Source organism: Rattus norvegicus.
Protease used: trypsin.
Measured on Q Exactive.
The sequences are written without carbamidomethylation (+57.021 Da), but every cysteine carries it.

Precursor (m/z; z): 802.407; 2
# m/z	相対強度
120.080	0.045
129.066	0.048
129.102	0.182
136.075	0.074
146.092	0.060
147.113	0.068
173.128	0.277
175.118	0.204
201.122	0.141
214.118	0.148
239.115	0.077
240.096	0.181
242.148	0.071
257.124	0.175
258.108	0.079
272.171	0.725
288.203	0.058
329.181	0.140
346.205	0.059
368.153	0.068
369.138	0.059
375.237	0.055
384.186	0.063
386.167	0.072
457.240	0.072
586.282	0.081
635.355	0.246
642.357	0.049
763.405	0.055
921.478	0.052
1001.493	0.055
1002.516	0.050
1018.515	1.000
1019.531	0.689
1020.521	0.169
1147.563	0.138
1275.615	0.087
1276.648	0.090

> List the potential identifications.
1. SLQQEPGTQPYSIR - firm

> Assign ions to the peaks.
- 175.118: y1
- 288.203: y2
- 375.237: y3
- 635.355: y5
- 763.405: y6
- 921.478: y8
- 1018.515: y9
- 1147.563: y10
- 1275.615: y11
- 201.122: b2
- 329.181: b3
- 457.240: b4
- 586.282: b5
- 1001.493: y9-NH3
- 173.128: a2
- 240.096: QE-H2O internal
- 242.148: LQ internal
- 257.124: QQ internal
- 258.108: QE internal
- 368.153: QQE-H2O internal
- 384.186: PGTQ internal
- 386.167: QQE internal
- 136.075: imm. Y